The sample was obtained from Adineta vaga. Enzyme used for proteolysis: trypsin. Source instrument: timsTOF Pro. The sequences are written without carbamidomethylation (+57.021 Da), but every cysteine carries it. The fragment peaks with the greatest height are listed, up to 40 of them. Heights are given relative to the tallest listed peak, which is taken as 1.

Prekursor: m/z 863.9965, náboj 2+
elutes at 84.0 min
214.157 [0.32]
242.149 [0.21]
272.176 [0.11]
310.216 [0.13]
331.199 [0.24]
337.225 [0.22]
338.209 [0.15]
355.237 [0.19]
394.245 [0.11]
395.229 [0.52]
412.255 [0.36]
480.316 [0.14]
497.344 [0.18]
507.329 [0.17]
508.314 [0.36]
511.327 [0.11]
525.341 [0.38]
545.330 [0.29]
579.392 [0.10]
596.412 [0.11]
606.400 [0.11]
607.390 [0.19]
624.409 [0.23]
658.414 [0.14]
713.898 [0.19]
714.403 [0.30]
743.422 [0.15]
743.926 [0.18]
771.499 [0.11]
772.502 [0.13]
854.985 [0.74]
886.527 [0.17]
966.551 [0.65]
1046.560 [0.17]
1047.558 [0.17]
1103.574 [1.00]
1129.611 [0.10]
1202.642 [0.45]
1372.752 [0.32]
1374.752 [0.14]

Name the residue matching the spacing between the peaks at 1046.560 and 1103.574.
The spacing comes out at 57.014. That corresponds to glycine (G), residue mass 57.021.

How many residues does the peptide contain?
16 residues long.

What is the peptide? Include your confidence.
QILGLVGCDLLTISPK
Posterior probability: 0.99
Alternative assignments: n/a

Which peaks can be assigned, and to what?
y3 at 331.199, y5 at 545.330, y6 at 658.414, y7 at 771.499, y8 at 886.527, y9 at 1046.560, y10 at 1103.574, y11 at 1202.642, y13 at 1372.752, y14++ at 743.422, b2 at 242.149, b3 at 355.237, b4 at 412.255, b5 at 525.341, b6 at 624.409, b3-H2O at 337.225, b3-NH3 at 338.209, b4-H2O at 394.245, b4-NH3 at 395.229, b5-H2O at 507.329, b5-NH3 at 508.314, b6-H2O at 606.400, a2 at 214.157, a5 at 497.344, a6 at 596.412, precursor-H2O++ at 854.985, y14++ isotope at 743.926, y9 isotope at 1047.558